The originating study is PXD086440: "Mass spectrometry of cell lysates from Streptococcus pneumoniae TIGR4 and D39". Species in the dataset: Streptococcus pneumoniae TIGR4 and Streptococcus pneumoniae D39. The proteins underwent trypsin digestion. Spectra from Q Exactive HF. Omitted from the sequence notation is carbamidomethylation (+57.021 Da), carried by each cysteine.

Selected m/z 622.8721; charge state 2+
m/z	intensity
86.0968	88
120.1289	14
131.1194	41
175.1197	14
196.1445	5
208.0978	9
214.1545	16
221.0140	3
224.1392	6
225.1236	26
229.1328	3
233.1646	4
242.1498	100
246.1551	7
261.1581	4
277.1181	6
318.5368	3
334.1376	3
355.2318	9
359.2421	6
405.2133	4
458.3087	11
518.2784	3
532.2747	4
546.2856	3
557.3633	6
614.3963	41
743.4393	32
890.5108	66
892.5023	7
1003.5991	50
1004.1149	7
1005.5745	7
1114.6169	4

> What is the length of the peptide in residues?
11 residues long.

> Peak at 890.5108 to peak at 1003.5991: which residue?
A difference of 113.0883 is observed; it matches leucine or isoleucine (L/I), residue mass 113.0841.

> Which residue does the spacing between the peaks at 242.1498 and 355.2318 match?
Gap of 113.0820 observed, consistent with residue mass 113.0841 for leucine or isoleucine (L/I).

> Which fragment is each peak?
175.1197: y1+
246.1551: y2+
359.2421: y3+
458.3087: y4+
614.3963: y6+
743.4393: y7+
890.5108: y8+
1003.5991: y9+
242.1498: b2+
355.2318: b3+
229.1328: y2-NH3+
1114.6169: y10-NH3+
224.1392: b2-H2O+
225.1236: b2-NH3+
214.1545: a2+
233.1646: IF-CO internal
261.1581: IF internal
277.1181: FE internal
334.1376: FEG internal
86.0968: Imm-L/I

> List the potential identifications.
IQIFEGVVIAR
Confidence: near certain